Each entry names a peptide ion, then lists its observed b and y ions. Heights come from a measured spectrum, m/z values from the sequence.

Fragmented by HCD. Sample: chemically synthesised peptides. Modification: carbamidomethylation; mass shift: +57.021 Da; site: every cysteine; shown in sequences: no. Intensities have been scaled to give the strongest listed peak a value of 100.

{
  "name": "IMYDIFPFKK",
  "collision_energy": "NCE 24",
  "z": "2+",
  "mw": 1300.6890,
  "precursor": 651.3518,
  "m_z": [1057.572, 245.132, 529.289, 594.810, 894.508, 519.329, 666.397, 779.481, 523.222, 1188.612, 147.113, 408.195, 783.375, 636.306, 275.208],
  "h": [100, 40, 38, 28, 26, 22, 22, 15, 13, 13, 6, 5, 5, 4, 3],
  "label": ["y8", "b2", "y8++", "y9++", "y7", "y4", "y5", "y6", "b4", "y9", "y1", "b3", "b6", "b5", "y2"]
}

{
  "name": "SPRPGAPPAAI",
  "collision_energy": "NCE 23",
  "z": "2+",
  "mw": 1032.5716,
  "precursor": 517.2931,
  "m_z": [451.746, 416.227, 566.305, 468.282, 831.447, 203.139, 902.484, 380.709, 332.182, 132.102, 341.193, 663.357, 371.229, 693.393, 438.246],
  "h": [100, 44, 43, 37, 31, 21, 19, 14, 12, 9, 5, 5, 4, 4, 3],
  "label": ["b10++", "b9++", "b6", "y5", "b9", "y2", "b10", "b8++", "b7++", "y1", "b3", "b7", "y4", "y8", "b4"]
}

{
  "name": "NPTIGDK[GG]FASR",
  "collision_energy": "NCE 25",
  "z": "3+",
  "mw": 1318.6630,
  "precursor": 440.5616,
  "m_z": [333.188, 480.257, 603.317, 262.151, 447.725, 361.701, 504.267, 894.443, 419.214, 212.103, 554.791, 240.632, 175.119, 598.283, 313.151, 722.394, 837.421, 167.098, 420.714, 426.235, 483.256, 840.421, 1007.527, 494.248, 529.767],
  "h": [100, 85, 36, 27, 27, 23, 18, 16, 14, 12, 12, 10, 7, 6, 5, 3, 3, 2, 2, 2, 2, 2, 2, 1, 1],
  "label": ["y3", "y4", "y10++", "y2", "y7++", "y5++", "y8++", "y7", "y6++", "b2", "y9++", "y4++", "y1", "b6", "b3", "y5", "y6", "y3++", "b7++", "b4", "b5", "b7", "y8", "b8++", "b9++"]
}

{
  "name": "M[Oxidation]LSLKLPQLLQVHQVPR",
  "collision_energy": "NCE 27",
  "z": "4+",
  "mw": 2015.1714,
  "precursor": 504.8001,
  "m_z": [586.025, 657.886, 438.926, 545.330, 623.719, 261.127, 519.319, 714.428, 557.014, 499.299, 636.358, 609.359, 702.422, 778.475, 272.172, 318.682, 348.159, 371.240, 432.246, 464.270, 476.621, 589.338, 735.426, 863.485, 368.217],
  "h": [100, 59, 30, 25, 21, 14, 14, 14, 12, 11, 9, 5, 5, 5, 4, 4, 4, 4, 4, 4, 4, 4, 4, 4, 2],
  "label": ["y15+++", "y11++", "y11+++", "y9++", "y16+++", "b2", "y13+++", "y12++", "y14+++", "y4", "y5", "y10++", "b6", "y13++", "y2", "y5++", "b3", "y3", "y7++", "b8++", "y12+++", "b5", "y6", "y7", "y6++"]
}

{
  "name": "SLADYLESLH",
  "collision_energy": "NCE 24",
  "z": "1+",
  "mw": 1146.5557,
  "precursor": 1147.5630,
  "m_z": [356.193, 761.383, 485.235, 992.494, 879.409, 792.377, 663.335, 598.320, 550.251, 947.447, 156.077, 876.410, 269.161, 387.187],
  "h": [100, 87, 81, 77, 74, 49, 42, 40, 31, 31, 25, 19, 18, 10],
  "label": ["y3", "y6", "y4", "b9", "b8", "b7", "b6", "y5", "b5", "y8", "y1", "y7", "y2", "b4"]
}

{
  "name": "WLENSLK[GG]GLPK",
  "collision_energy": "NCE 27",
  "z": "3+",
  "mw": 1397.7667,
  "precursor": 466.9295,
  "m_z": [244.166, 414.271, 656.409, 606.851, 550.309, 300.171, 328.708, 630.288, 147.113, 970.568, 385.250, 485.788, 769.493, 856.525, 428.766, 743.372, 357.250, 429.213, 543.256, 1042.532, 1099.611],
  "h": [100, 65, 65, 27, 16, 13, 13, 12, 10, 10, 9, 8, 8, 8, 7, 7, 6, 4, 4, 2, 1],
  "label": ["y2", "y4", "y5", "y10++", "y9++", "b2", "y5++", "b5", "y1", "y8", "y6++", "y8++", "y6", "y7", "y7++", "b6", "y3", "b3", "b4", "b8", "y9"]
}

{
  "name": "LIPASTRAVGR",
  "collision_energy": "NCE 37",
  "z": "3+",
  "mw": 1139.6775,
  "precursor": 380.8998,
  "m_z": [457.762, 409.236, 373.717, 402.246, 175.119, 232.140, 331.209, 227.175, 330.201, 279.677, 558.347, 746.427, 514.304, 817.464],
  "h": [100, 94, 32, 23, 21, 7, 7, 6, 5, 3, 2, 2, 1, 1],
  "label": ["y9++", "y8++", "y7++", "y4", "y1", "y2", "y3", "b2", "y6++", "y5++", "y5", "y7", "y10++", "y8"]
}

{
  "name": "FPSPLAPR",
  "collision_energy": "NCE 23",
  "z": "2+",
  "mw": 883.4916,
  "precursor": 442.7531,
  "m_z": [369.219, 640.378, 553.346, 245.128, 277.176, 320.692, 332.160, 737.430, 456.293, 343.209, 272.172, 613.334, 175.119],
  "h": [100, 77, 67, 31, 30, 26, 26, 16, 10, 7, 4, 2, 1],
  "label": ["y7++", "y6", "y5", "b2", "y5++", "y6++", "b3", "y7", "y4", "y3", "y2", "b6", "y1"]
}

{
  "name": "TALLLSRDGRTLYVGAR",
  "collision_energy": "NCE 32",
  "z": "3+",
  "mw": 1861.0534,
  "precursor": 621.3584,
  "m_z": [496.785, 870.504, 780.449, 173.092, 175.119, 286.176, 542.317],
  "h": [100, 27, 12, 8, 8, 8, 4],
  "label": ["y9++", "b8", "b14++", "b2", "y1", "b3", "b10++"]
}

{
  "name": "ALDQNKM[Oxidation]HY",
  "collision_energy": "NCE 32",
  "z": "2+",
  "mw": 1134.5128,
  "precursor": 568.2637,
  "m_z": [476.203, 185.128, 951.399, 532.745, 319.140, 708.313, 466.175, 182.081, 300.155, 817.387, 836.372, 477.727, 418.690, 594.270],
  "h": [100, 80, 76, 64, 54, 50, 34, 26, 26, 26, 26, 22, 14, 14],
  "label": ["y7++", "b2", "y7", "y8++", "y2", "y5", "y3", "y1", "b3", "b7", "y6", "b8++", "y6++", "y4"]
}

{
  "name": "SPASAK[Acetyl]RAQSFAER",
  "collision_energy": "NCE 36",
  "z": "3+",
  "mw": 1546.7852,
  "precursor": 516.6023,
  "m_z": [682.357, 646.839, 603.323, 185.092, 175.119, 567.804, 730.884, 808.395, 256.129, 609.299, 482.752, 737.358, 375.199, 522.267, 687.344],
  "h": [100, 75, 16, 15, 10, 9, 8, 6, 5, 5, 3, 3, 2, 2, 2],
  "label": ["y12++", "y11++", "y10++", "b2", "y1", "y9++", "y13++", "y7", "b3", "y5", "y8++", "y6", "y3", "y4", "b13++"]
}

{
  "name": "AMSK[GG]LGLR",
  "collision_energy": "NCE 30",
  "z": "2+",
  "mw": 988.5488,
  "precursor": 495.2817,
  "m_z": [787.478, 458.309, 345.224, 394.243, 700.446, 203.085, 459.763, 175.119, 918.519, 288.203, 350.727, 645.339, 290.117, 532.255],
  "h": [100, 36, 29, 22, 20, 15, 12, 11, 5, 4, 4, 3, 2, 2],
  "label": ["y6", "y4", "y3", "y6++", "y5", "b2", "y7++", "y1", "y7", "y2", "y5++", "b5", "b3", "b4"]
}